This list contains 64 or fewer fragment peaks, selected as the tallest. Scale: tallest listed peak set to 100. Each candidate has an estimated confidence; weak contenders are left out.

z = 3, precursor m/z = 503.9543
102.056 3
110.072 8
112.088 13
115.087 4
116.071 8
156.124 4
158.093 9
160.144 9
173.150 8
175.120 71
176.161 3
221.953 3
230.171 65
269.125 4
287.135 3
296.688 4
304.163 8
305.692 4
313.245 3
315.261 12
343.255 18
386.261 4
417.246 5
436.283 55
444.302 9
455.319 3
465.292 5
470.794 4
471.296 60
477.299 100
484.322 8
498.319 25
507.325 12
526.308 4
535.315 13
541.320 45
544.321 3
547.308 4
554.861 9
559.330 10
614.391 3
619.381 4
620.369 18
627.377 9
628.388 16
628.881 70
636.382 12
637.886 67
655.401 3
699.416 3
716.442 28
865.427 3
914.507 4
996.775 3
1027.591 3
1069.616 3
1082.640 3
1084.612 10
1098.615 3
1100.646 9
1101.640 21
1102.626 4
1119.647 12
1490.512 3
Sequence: [TMT6plex]-IES[Phospho]PK[TMT6plex]LER [0.99]
Modified residues: a TMT 6/10/11-plex tag on the N-terminus, phosphorylation on S3 and a TMT 6/10/11-plex tag on K5; Cleavages seen: 5 of 7; From protein: Heat shock protein 105 kDa (Hsph1, Q61699); Protein positions: 808-815; Measured neutral mass: 1508.841 Da; Order not shown by the fragments: E2-S3, P4-K5
Peak identities:
  175.120 y1
  304.163 y2
  417.246 y3
  436.283 y5^2+
  343.255 b1
  547.308 b5^2+
  158.093 y1-17
  287.135 y2-17
  470.794 y6-98^2+
  1069.616 y7-98
  535.315 y7-98^2+
  541.320 b3-98
  498.319 b5-98^2+
  554.861 b6-98^2+
  619.381 b7-98^2+
  315.261 a1
  444.302 a2
  471.296 parent-98^3+
  102.056 imm(E)
  112.088 imm(R-17)
  230.171 cleaved tag

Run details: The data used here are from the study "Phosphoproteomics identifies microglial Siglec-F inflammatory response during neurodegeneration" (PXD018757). The specimen is from Mus musculus. Recorded for this sample: method: TMT labelled, phosphopeptide enrichment, LC-MS/MS. The digesting enzyme was trypsin. Spectra were acquired by HCD fragmentation.